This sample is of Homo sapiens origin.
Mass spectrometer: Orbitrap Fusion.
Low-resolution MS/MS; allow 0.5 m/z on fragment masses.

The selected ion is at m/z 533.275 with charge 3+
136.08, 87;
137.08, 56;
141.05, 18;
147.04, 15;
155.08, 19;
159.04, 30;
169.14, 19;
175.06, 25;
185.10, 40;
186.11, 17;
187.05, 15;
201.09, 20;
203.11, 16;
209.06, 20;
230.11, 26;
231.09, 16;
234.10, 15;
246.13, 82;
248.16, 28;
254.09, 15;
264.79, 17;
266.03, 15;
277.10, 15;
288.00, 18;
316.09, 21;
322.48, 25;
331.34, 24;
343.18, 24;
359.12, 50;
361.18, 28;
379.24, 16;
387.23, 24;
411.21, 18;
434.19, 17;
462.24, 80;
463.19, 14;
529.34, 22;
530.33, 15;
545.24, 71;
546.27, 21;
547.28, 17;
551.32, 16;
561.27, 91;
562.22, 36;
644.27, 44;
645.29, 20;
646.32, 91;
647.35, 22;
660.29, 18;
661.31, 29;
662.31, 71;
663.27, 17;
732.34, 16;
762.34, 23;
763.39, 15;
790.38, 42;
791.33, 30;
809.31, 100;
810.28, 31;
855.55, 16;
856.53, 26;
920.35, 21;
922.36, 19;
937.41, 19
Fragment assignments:
185.10 y1 +R[+10.0083]
359.12 y3 +SS
545.24 y4 +W
646.32 y5 +T
809.31 y6 +Y
937.41 y7 +Q
379.24 b3 +EK[+8.0142]L
661.31 b6 +PAN
331.34 b6++
254.09 y2-H2O
920.35 y7-NH3
248.16 b2-H2O
361.18 b3-H2O
136.08 immonium Y
159.04 immonium W
546.27 y4 isotope
647.35 y5 isotope
810.28 y6 isotope
Sequences that fit: {"EK[+8.0142]LPANQYTWSSR[+10.0083]": "firm"}
PTMs: a heavy SILAC label on K2 and a heavy SILAC label on R13 | Calculated mass: 1596.8015 Da | Cleavages seen: 7 of 12 | Residues the ladder does not order: E1-L3, P4-N6